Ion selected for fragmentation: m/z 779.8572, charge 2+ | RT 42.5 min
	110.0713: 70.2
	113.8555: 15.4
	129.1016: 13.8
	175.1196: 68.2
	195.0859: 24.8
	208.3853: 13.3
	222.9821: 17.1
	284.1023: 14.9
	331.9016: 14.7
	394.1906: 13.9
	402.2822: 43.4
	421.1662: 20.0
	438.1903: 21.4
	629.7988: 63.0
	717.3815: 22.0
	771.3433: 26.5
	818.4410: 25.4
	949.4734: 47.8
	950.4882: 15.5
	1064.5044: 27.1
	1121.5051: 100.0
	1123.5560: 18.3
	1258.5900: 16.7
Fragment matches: y1 +R = 175.1196; y3 +VK = 402.2822; y6 +AED = 717.3815; y7 +T = 818.4410; y8 +M = 949.4734; y9 +D = 1064.5044; y11 +HG = 1258.5900; y11²⁺ = 629.7988; b3 +WNH = 438.1903; b2-NH3 = 284.1023; b3-NH3 = 421.1662; prec-NH3²⁺ = 771.3433; int. HG = 195.0859; immonium H = 110.0713
Match: WNHGDMTAEDVKR, secure
Theoretical neutral mass: 1557.6994 Da | Matched intensity: 69% | Bond coverage: 8 of 12 | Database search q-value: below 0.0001 | Source protein: Dihydroxy-acid dehydratase (ilvD, Q04I44) | Measured neutral mass: 1557.700 Da | Order not shown by the fragments: W1-N2, A8-D10, V11-K12

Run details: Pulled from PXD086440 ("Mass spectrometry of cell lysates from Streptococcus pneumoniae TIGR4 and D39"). Species in the dataset: Streptococcus pneumoniae TIGR4 and Streptococcus pneumoniae D39. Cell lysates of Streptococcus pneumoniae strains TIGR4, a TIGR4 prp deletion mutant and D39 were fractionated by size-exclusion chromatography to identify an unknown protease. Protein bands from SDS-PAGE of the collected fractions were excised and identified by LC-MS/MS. Recorded for this sample: strain: D39; genotype: wild type; material: cell lysate; extract: size-exclusion fractions 4-5, >10 kDa, SDS-PAGE band. Enzyme: trypsin. Run on Q Exactive HF.